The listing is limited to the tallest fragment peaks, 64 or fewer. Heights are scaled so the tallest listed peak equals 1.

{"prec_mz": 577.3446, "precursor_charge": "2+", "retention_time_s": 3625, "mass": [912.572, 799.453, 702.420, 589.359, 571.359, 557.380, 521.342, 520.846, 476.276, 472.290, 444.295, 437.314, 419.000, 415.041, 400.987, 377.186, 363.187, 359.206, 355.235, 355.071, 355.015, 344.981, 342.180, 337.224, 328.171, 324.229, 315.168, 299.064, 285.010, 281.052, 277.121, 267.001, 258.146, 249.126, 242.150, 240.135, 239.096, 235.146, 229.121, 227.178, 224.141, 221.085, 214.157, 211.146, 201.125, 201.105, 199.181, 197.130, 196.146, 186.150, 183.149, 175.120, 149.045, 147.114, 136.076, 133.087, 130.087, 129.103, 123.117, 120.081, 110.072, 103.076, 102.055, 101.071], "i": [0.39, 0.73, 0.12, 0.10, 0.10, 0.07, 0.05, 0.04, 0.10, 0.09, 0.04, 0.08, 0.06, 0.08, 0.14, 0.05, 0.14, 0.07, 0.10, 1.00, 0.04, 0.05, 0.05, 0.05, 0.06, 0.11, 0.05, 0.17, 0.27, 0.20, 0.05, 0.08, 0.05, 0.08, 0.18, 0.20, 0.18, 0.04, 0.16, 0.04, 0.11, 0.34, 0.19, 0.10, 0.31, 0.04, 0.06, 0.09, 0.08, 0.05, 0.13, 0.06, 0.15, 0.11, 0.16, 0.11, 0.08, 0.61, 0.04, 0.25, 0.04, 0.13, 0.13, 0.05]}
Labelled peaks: 175.120 y1 +R | 359.206 y3 +PS | 472.290 y4 +L | 571.359 y5 +V | 799.453 y7 +PM | 242.150 b2 +QL | 355.235 b3 +L | 342.180 y3-NH3 | 224.141 b2-H2O | 337.224 b3-H2O | 101.071 a1 | 214.157 a2
Proposed peptides:
- QLLPMVLPSR, 0.99
Elemental formula: C52H92N14O13S
Calculated monoisotopic mass: 1152.6689 Da
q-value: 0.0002
From protein: Mitochondrial glycine transporter (HEM25, Q07534)
Protein's organism: Saccharomyces cerevisiae
Stretches of unproven order: Q1-L2, P4-M5, P8-S9

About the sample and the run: Derived from Saccharomyces cerevisiae. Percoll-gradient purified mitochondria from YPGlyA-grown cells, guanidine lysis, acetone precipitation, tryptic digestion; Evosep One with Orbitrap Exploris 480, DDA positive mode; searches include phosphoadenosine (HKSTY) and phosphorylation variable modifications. Experimental condition: material: mitochondria; genotype: wild type; method: Orbitrap Exploris 480, DDA positive mode. Peptides were produced with trypsin as the protease. Fragmentation was done with HCD.